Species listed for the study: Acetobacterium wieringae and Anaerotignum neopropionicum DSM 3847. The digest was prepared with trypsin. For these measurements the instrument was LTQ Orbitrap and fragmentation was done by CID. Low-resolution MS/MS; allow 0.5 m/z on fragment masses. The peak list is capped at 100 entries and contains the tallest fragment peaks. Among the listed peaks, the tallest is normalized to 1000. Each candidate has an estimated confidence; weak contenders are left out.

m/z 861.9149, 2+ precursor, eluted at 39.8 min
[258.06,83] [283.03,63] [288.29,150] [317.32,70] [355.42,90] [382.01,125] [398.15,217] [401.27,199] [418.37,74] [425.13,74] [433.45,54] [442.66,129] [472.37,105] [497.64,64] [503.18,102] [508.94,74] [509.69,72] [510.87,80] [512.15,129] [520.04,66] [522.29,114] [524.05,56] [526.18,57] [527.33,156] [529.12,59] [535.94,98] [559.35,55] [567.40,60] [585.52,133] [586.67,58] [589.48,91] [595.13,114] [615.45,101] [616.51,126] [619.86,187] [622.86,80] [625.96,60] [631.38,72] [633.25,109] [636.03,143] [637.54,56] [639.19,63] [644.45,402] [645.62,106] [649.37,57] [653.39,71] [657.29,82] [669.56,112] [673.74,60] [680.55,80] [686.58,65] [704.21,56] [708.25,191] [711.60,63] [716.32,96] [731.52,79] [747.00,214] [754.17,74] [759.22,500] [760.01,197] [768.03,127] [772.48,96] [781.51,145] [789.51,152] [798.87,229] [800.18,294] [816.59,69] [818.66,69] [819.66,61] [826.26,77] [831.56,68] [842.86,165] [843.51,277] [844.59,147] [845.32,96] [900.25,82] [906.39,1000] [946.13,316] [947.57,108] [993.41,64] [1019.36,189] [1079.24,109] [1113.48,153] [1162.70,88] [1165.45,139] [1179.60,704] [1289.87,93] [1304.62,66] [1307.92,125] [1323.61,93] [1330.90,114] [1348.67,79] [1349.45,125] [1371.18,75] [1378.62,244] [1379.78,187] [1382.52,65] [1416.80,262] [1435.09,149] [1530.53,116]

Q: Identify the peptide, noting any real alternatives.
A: ETNAQC[+57.0215]LFDGDAILR - high, 99%

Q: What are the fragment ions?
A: 288.29 y2, 401.27 y3, 472.37 y4, 644.45 y6, 759.22 y7, 906.39 y8, 1019.36 y9, 1179.60 y10, 1378.62 y12, 747.00 y13++, 704.21 b6, 1079.24 b9, 398.15 b4-H2O, 526.18 b5-H2O, 527.33 b5-NH3, 1304.62 b12-H2O, 1530.53 b14-H2O, 645.62 y6 M+1, 1379.78 y12 M+1

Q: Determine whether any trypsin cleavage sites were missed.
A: No.